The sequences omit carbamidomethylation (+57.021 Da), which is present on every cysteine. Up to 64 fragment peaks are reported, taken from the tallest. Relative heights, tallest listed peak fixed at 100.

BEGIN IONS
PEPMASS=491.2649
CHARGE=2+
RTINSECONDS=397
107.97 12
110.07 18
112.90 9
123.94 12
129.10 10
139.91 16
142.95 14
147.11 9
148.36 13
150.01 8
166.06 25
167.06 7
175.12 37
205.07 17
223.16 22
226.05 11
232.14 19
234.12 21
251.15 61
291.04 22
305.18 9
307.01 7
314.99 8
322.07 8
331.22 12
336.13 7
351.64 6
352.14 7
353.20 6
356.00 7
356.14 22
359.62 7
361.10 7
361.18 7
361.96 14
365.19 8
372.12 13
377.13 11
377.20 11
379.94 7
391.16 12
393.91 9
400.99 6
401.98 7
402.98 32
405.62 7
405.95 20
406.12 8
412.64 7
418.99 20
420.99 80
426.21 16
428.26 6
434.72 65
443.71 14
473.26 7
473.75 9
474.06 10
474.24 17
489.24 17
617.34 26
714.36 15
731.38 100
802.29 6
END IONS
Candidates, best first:
#1 LHNKQEGR, near certain, 99%
Modified residues: none; Chemical formula: C40H68N16O13; Monoisotopic mass: 980.5152 Da; Bonds covered: 7 of 7; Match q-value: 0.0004; Protein match: Semenogelin-1 (SEMG1, P04279); Position in protein: 107-114; Protein's organism: Homo sapiens; Precursor neutral mass: 980.515 Da; Specificity: one end was not made by the enzyme; Order taken from the database: none
Interpreted peaks:
110.07  imm H
175.12  y1
223.16  a2
232.14  y2
251.15  b2
361.18  y3
365.19  b3
426.21  y7-NH3²⁺
434.72  y7²⁺
489.24  y4
617.34  y5
714.36  y6-NH3
731.38  y6

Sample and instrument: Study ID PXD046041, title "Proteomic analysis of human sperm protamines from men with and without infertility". Species: Homo sapiens. The sample: material: sperm; extract: acid-extracted protamines, gel bands of protamine 1 and 2. The enzyme used for digestion was trypsin. Spectrometer: Orbitrap Fusion Lumos.